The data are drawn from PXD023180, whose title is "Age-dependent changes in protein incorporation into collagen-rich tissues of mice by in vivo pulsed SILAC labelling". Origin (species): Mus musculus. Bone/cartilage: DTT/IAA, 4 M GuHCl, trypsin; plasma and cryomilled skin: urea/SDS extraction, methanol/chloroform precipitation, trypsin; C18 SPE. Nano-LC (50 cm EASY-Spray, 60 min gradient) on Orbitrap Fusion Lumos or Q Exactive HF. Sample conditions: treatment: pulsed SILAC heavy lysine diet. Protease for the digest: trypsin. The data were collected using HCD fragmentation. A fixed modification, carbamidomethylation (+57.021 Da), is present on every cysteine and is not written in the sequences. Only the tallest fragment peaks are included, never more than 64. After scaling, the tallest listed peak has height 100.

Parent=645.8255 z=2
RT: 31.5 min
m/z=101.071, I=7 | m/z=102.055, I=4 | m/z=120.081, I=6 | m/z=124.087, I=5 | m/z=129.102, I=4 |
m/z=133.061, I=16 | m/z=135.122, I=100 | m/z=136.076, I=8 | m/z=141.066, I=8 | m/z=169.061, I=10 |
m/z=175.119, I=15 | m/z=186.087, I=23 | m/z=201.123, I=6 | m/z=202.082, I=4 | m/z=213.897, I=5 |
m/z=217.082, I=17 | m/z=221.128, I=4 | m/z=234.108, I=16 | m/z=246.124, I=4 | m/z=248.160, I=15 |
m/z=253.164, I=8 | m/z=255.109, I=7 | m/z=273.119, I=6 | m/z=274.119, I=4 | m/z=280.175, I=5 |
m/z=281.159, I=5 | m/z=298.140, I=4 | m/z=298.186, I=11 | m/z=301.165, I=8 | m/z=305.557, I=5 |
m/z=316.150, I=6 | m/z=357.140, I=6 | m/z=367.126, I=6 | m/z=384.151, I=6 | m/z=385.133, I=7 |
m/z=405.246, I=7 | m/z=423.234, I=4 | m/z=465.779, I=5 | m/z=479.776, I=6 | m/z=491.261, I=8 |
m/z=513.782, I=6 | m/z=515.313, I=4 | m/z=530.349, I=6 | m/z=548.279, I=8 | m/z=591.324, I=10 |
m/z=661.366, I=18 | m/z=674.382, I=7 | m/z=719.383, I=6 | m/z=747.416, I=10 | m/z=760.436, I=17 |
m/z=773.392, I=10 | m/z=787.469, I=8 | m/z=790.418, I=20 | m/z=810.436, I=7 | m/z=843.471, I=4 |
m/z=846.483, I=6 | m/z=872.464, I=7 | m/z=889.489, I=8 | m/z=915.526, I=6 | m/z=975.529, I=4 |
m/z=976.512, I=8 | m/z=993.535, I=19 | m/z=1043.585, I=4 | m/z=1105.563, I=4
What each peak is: 248.160 is y2 +TK, 405.246 is y3 +R(+0.98), 591.324 is y4 +W, 719.383 is y5 +Q, 790.418 is y6 +A, 889.489 is y7 +V, 1105.563 is y9 +SE, 186.087 is b2 +AN, 273.119 is b3 +S, 129.102 is y1-H2O, 773.392 is y6-NH3, 872.464 is y7-NH3, 169.061 is b2-NH3, 255.109 is b3-H2O, 384.151 is b4-H2O, 385.133 is b4-NH3, 298.140 is int(SEV-H2O), 316.150 is int(SEV), 101.071 is imm. Q, 102.055 is imm. E
Possible identities:
1. ANSEVAQWR(+0.98)TK | good
Calculated mass: 1289.6364 Da | Matched intensity: 28% | Cleavages seen: 8 of 10 | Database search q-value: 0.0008 | Observed mass: 1289.636 Da